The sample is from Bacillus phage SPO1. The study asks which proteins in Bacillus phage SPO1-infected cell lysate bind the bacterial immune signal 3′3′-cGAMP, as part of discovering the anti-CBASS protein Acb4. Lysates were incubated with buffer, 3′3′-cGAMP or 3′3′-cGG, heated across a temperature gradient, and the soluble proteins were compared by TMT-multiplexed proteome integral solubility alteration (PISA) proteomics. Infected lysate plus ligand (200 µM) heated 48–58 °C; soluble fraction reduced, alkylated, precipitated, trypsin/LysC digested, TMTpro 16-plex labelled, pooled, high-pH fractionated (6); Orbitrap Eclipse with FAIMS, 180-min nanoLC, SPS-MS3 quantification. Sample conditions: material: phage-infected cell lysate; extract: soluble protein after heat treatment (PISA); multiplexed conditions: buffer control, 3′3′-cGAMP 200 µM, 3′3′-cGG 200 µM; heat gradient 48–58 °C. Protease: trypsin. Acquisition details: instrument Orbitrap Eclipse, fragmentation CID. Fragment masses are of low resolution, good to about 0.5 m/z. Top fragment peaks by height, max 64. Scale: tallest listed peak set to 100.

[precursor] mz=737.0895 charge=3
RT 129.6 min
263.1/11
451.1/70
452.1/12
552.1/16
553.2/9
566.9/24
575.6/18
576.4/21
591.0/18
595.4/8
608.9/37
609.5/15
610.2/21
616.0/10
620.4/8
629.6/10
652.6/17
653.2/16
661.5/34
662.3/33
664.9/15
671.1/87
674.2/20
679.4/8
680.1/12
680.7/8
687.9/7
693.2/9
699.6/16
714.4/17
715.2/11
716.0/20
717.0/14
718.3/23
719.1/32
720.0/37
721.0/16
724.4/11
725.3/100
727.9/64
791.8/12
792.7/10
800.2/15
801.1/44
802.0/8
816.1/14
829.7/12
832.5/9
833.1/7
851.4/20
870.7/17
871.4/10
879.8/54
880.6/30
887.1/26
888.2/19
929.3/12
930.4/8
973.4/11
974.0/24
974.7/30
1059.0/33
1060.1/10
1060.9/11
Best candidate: [+304.2071]-IVVEAAN[+0.9840]GPTTLEGTK[+304.2071]
Reliability: 75%
Precursor neutral mass: 2208.247 Da
Ions assigned: 451.1 -> y1 | 452.1 -> y1 M+1 | 552.1 -> y2 | 575.6 -> y8^2+ | 595.4 -> y9-H2O^2+ | 608.9 -> y3 | 661.5 -> y10^2+ | 791.8 -> b13-H2O^2+ | 801.1 -> b13^2+ | 816.1 -> b5 | 833.1 -> y5-H2O | 851.4 -> y5 | 879.8 -> b15^2+